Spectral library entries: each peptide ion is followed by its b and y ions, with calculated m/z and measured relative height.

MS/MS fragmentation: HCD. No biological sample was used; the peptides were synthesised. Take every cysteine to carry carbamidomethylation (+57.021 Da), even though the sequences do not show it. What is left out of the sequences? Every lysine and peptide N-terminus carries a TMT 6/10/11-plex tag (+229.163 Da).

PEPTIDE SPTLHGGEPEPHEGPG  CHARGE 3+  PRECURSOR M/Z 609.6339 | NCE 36
173.092 ... 0.360 <y2>; 230.114 ... 0.120 <y3>; 317.202 ... 0.170 <b1>; 359.156 ... 0.030 <y4>; 383.226 ... 0.230 <b5 2+>; 410.185 ... 0.030 <y8 2+>; 411.737 ... 0.240 <b6 2+>; 440.248 ... 0.320 <b7 2+>; 496.215 ... 0.110 <y5>; 504.769 ... 0.710 <b8 2+>
515.303 ... 0.390 <b3>; 553.296 ... 0.150 <b9 2+>; 593.268 ... 0.450 <y6>; 600.257 ... 0.080 <y12 2+>; 617.817 ... 0.730 <b10 2+>; 628.387 ... 1.000 <b4>; 666.343 ... 0.190 <b11 2+>; 734.873 ... 0.090 <b12 2+>; 765.446 ... 0.090 <b5>; 799.394 ... 0.020 <b13 2+>
819.363 ... 0.200 <y8>; 822.467 ... 0.020 <b6>; 827.905 ... 0.030 <b14 2+>; 879.489 ... 0.030 <b7>; 1005.427 ... 0.040 <y10>; 1008.531 ... 0.150 <b8>; 1062.449 ... 0.170 <y11>; 1199.508 ... 0.030 <y12>; 1234.627 ... 0.050 <b10>

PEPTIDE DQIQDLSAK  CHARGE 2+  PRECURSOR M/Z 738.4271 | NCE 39
345.197 ... 0.980 <b1>; 376.276 ... 0.550 <y1>; 447.313 ... 0.350 <y2>; 473.256 ... 1.000 <b2>; 534.345 ... 0.500 <y3>; 586.340 ... 0.420 <b3>; 647.429 ... 0.700 <y4>; 714.398 ... 0.270 <b4>; 762.456 ... 0.260 <y5>; 829.425 ... 0.910 <b5>
890.514 ... 0.270 <y6>; 942.509 ... 0.210 <b6>; 1003.599 ... 0.110 <y7>; 1029.541 ... 0.120 <b7>; 1100.578 ... 0.070 <b8>; 1131.657 ... 0.080 <y8>

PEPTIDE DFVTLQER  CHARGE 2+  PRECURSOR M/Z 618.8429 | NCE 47
175.119 ... 0.860 <y1>; 304.162 ... 0.150 <y2>; 345.197 ... 1.000 <b1>; 432.220 ... 0.070 <y3>; 492.266 ... 0.780 <b2>; 545.304 ... 0.070 <y4>; 591.334 ... 0.440 <b3>; 646.352 ... 0.060 <y5>; 692.382 ... 0.250 <b4>; 745.420 ... 0.040 <y6>
805.466 ... 0.030 <b5>; 892.489 ... 0.100 <y7>

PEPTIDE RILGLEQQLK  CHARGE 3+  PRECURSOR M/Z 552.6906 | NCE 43
193.639 ... 0.120 <b1 2+>; 245.184 ... 0.010 <y2 2+>; 250.181 ... 0.030 <b2 2+>; 306.723 ... 0.030 <b3 2+>; 335.234 ... 0.230 <b4 2+>; 376.276 ... 1.000 <y1>; 386.271 ... 0.160 <b1>; 391.776 ... 0.120 <b5 2+>; 456.297 ... 0.370 <b6 2+>; 489.360 ... 0.660 <y2>
499.355 ... 0.040 <b2>; 520.327 ... 0.270 <b7 2+>; 584.356 ... 0.160 <b8 2+>; 612.439 ... 0.040 <b3>; 617.418 ... 0.230 <y3>; 640.898 ... 0.010 <b9 2+>; 669.461 ... 0.140 <b4>; 745.477 ... 0.080 <y4>; 782.545 ... 0.090 <b5>; 874.520 ... 0.030 <y5>
911.588 ... 0.180 <b6>; 1039.646 ... 0.070 <b7>; 1044.625 ... 0.010 <y7>; 1167.705 ... 0.020 <b8>

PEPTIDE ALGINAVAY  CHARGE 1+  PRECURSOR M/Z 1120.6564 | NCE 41
182.081 ... 0.010 <y1>; 253.118 ... 0.010 <y2>; 301.207 ... 0.750 <b1>; 414.291 ... 0.490 <b2>; 471.313 ... 1.000 <b3>; 584.397 ... 0.290 <b4>; 698.440 ... 0.610 <b5>; 769.477 ... 0.130 <b6>; 868.545 ... 0.010 <b7>

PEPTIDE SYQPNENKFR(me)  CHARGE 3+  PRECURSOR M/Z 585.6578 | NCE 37
189.135 ... 0.620 <y1>; 317.202 ... 0.250 <b1>; 336.203 ... 0.060 <y2>; 404.256 ... 0.390 <y4 2+>; 468.777 ... 0.030 <y5 2+>; 480.266 ... 0.460 <b2>; 525.798 ... 0.030 <y6 2+>; 574.325 ... 0.570 <y7 2+>; 608.324 ... 1.000 <b3>; 638.354 ... 0.110 <y8 2+>
710.385 ... 0.250 <b8 2+>; 719.886 ... 0.200 <y9 2+>; 783.919 ... 0.190 <b9 2+>; 807.504 ... 0.050 <y4>; 819.420 ... 0.090 <b5>; 948.462 ... 0.100 <b6>; 1062.505 ... 0.040 <b7>; 1147.642 ... 0.260 <y7>

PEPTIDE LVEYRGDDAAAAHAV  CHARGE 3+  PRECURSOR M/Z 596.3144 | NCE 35
118.086 ... 0.010 <y1>; 189.123 ... 0.030 <y2>; 326.182 ... 0.070 <y3>; 343.254 ... 0.020 <b1>; 442.323 ... 0.020 <b2>; 445.768 ... 0.020 <b5 2+>; 531.793 ... 0.040 <b7 2+>; 571.365 ... 0.070 <b3>; 589.306 ... 0.160 <b8 2+>; 608.789 ... 0.010 <y12 2+>
624.825 ... 0.060 <b9 2+>; 660.343 ... 0.200 <b10 2+>; 695.862 ... 0.640 <b11 2+>; 731.380 ... 1.000 <b12 2+>; 734.429 ... 0.010 <b4>; 799.910 ... 0.010 <b13 2+>

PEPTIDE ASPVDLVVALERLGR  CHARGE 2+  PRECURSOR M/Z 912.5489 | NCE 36
175.119 ... 0.160 <y1>; 232.140 ... 0.030 <y2>; 301.207 ... 0.530 <b1>; 345.224 ... 0.160 <y3>; 388.239 ... 0.600 <b2>; 485.292 ... 0.020 <b3>; 501.326 ... 0.160 <y4>; 563.359 ... 0.160 <y10 2+>; 584.361 ... 0.090 <b4>; 620.872 ... 0.020 <y11 2+>
630.368 ... 0.020 <y5>; 699.387 ... 1.000 <b5>; 718.933 ... 0.110 <y13 2+>; 740.440 ... 0.090 <b12 2+>; 743.452 ... 0.040 <y6>; 762.449 ... 0.110 <y14 2+>; 812.472 ... 0.170 <b6>; 814.489 ... 0.080 <y7>; 825.493 ... 0.150 <b14 2+>; 911.540 ... 0.170 <b7>
1010.608 ... 0.100 <b8>; 1012.626 ... 0.040 <y9>; 1081.646 ... 0.080 <b9>; 1125.710 ... 0.360 <y10>; 1194.729 ... 0.050 <b10>; 1240.737 ... 0.030 <y11>; 1323.772 ... 0.030 <b11>; 1436.858 ... 0.070 <y13>; 1523.890 ... 0.020 <y14>

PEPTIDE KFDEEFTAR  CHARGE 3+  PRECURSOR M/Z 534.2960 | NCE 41
175.119 ... 0.690 <y1>; 246.156 ... 0.090 <y2>; 294.218 ... 0.110 <b1 2+>; 347.204 ... 0.070 <y3>; 367.752 ... 0.050 <b2 2+>; 425.265 ... 0.820 <b3 2+>; 489.787 ... 0.340 <b4 2+>; 494.272 ... 0.240 <y4>; 554.308 ... 1.000 <b5 2+>; 587.428 ... 0.020 <b1>
623.315 ... 0.170 <y5>; 627.842 ... 0.330 <b6 2+>; 678.366 ... 0.100 <b7 2+>; 713.885 ... 0.130 <b8 2+>; 752.357 ... 0.420 <y6>; 849.523 ... 0.020 <b3>; 867.384 ... 0.080 <y7>; 1014.453 ... 0.150 <y8>; 1107.609 ... 0.040 <b5>

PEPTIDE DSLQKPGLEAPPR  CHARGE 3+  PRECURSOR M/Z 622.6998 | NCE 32
175.119 ... 0.250 <y1>; 345.197 ... 0.250 <b1>; 369.224 ... 0.125 <y3>; 440.262 ... 0.625 <y4>; 515.818 ... 1.000 <b5 2+>; 592.856 ... 0.125 <b7 2+>; 649.398 ... 0.125 <b8 2+>; 713.919 ... 1.000 <b9 2+>; 749.438 ... 0.750 <b10 2+>; 761.451 ... 0.375 <y12 2+>
836.462 ... 0.500 <y8>

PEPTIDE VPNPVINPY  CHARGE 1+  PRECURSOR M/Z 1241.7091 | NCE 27
279.134 ... 0.050 <y2>; 329.239 ... 0.310 <b1>; 393.177 ... 0.040 <y3>; 426.291 ... 0.020 <b2>; 540.334 ... 0.250 <b3>; 637.387 ... 0.050 <b4>; 702.382 ... 0.190 <y6>; 736.456 ... 0.540 <b5>; 849.540 ... 0.810 <b6>; 913.478 ... 0.510 <y8>
963.582 ... 1.000 <b7>; 1060.635 ... 0.040 <b8>

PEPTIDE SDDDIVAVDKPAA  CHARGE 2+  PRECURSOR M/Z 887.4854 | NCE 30
317.202 ... 0.080 <b1>; 432.229 ... 0.220 <b2>; 547.256 ... 0.360 <b3>; 615.403 ... 1.000 <y4>; 662.283 ... 0.640 <b4>; 730.430 ... 0.290 <y5>; 758.917 ... 0.470 <b10 2+>; 775.367 ... 0.280 <b5>; 807.443 ... 0.060 <b11 2+>; 829.498 ... 0.240 <y6>
842.962 ... 0.070 <b12 2+>; 874.436 ... 0.260 <b6>; 900.535 ... 0.220 <y7>; 945.473 ... 0.290 <b7>; 999.604 ... 0.100 <y8>; 1044.541 ... 0.120 <b8>; 1112.688 ... 0.120 <y9>; 1159.568 ... 0.500 <b9>; 1227.715 ... 0.080 <y10>

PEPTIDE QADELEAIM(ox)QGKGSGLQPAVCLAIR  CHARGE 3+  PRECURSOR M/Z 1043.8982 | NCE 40
175.119 ... 0.550 <y1>; 288.203 ... 0.070 <y2>; 358.229 ... 0.660 <b1>; 359.240 ... 0.160 <y3>; 429.266 ... 0.270 <b2>; 472.324 ... 0.140 <y4>; 544.293 ... 1.000 <b3>; 632.355 ... 0.270 <y5>; 673.335 ... 0.740 <b4>; 731.423 ... 0.080 <y6>
786.419 ... 0.510 <b5>; 802.460 ... 0.070 <y7>; 849.998 ... 0.080 <y14 2+>; 878.509 ... 0.150 <y15 2+>; 899.513 ... 0.920 <y8>; 915.462 ... 0.840 <b6>; 942.538 ... 0.190 <y16 2+>; 986.499 ... 0.810 <b7>; 995.519 ... 0.040 <b15 2+>; 1027.572 ... 0.280 <y9>
1052.061 ... 0.060 <b16 2+>; 1072.598 ... 0.080 <y18 2+>; 1099.583 ... 0.370 <b8>; 1116.091 ... 0.070 <b17 2+>; 1140.656 ... 0.190 <y10>; 1197.677 ... 0.330 <y11>; 1284.709 ... 0.170 <y12>; 1341.731 ... 0.410 <y13>; 1756.010 ... 0.060 <y15>

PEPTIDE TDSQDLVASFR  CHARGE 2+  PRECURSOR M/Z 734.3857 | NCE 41
175.119 ... 0.380 <y1>; 322.187 ... 0.070 <y2>; 331.218 ... 0.090 <b1>; 409.219 ... 0.080 <y3>; 446.245 ... 0.330 <b2>; 480.257 ... 0.100 <y4>; 533.277 ... 0.090 <b3>; 579.325 ... 0.070 <y5>; 661.335 ... 0.090 <b4>; 692.409 ... 0.520 <y6>
776.362 ... 1.000 <b5>; 807.436 ... 0.060 <y7>; 889.446 ... 0.370 <b6>; 935.495 ... 0.030 <y8>; 988.515 ... 0.110 <b7>; 1022.527 ... 0.310 <y9>; 1059.552 ... 0.050 <b8>; 1137.553 ... 0.070 <y10>; 1146.584 ... 0.010 <b9>